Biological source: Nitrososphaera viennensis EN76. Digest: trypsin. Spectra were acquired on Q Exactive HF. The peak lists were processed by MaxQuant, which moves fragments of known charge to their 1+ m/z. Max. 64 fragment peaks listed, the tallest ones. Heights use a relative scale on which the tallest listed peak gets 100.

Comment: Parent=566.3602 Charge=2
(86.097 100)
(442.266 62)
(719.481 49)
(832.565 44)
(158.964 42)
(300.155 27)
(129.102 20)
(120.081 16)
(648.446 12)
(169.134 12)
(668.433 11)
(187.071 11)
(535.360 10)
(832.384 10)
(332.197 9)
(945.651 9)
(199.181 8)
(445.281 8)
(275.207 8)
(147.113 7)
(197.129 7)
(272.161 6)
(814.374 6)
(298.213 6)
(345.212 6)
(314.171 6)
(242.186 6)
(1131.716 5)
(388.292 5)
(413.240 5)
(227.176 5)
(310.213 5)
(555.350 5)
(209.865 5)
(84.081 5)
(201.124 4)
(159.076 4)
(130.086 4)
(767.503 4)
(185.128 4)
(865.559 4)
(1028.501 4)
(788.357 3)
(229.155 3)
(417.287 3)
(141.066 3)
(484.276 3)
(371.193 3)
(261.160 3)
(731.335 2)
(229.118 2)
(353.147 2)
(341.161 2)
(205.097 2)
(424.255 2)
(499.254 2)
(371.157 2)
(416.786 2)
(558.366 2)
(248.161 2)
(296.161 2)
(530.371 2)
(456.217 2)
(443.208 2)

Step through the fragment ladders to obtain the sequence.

The neutral mass of the precursor (m/z 566.3602, 2+) is 1130.706 Da.

y series, C-terminal end first, starting from the mass of water plus a proton (19.018):
y1 147.113: +128.095 = K
y2 275.207: +128.094 = K
y3 388.292: +113.085 = L/I
y4 535.360: +147.068 = F
y5 648.446: +113.086 = L/I
y6 719.481: +71.035 = A
y7 832.565: +113.084 = L/I
y8 945.651: +113.086 = L/I
MH+ - last y ion: 186.06 = a gap (could be W, or A + D, or E + G, in either order)

The b series is read from the N-terminus and starts from a proton (1.007):
b(n) 187.071: +186.064 = a gap (could be W, or A + D, or E + G, in either order)
b(n) 300.155: +113.084 = L/I
b(n) 413.240: +113.085 = L/I
b(n) 484.276: +71.036 = A

Partial sequence: <186.064>LLALFLKK. Any L could be I.

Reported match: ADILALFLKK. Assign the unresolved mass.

AD weighs 186.064, for the gap of 186.064.
Its calculated mass is 1130.706 Da, and the precursor gives 1130.706.

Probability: 99%
Ion assignments: 84.08 [K-NH3 immonium] | 86.10 [L/I immonium] | 120.08 [F immonium] | 129.10 [y1-H2O] | 130.09 [y1-NH3] | 147.11 [y1] | 159.08 [a2] | 185.13 [int(LA)] | 187.07 [b2] | 199.18 [int(IL-CO)] | 201.12 [int(DI-CO)] | 227.18 [int(IL)] | 229.12 [int(DI)] | 242.19 [int(LK)] | 261.16 [int(LF)] | 272.16 [a3] | 275.21 [y2] | 298.21 [int(ILA)] | 300.16 [b3] | 332.20 [int(ALF)] | 388.29 [y3] | 413.24 [b4] | 416.79 [y7^2] | 445.28 [int(LALF)] | 484.28 [b5] | 535.36 [y4] | 648.45 [y5] | 719.48 [y6] | 832.57 [y7] | 945.65 [y8] | 1131.72 [p]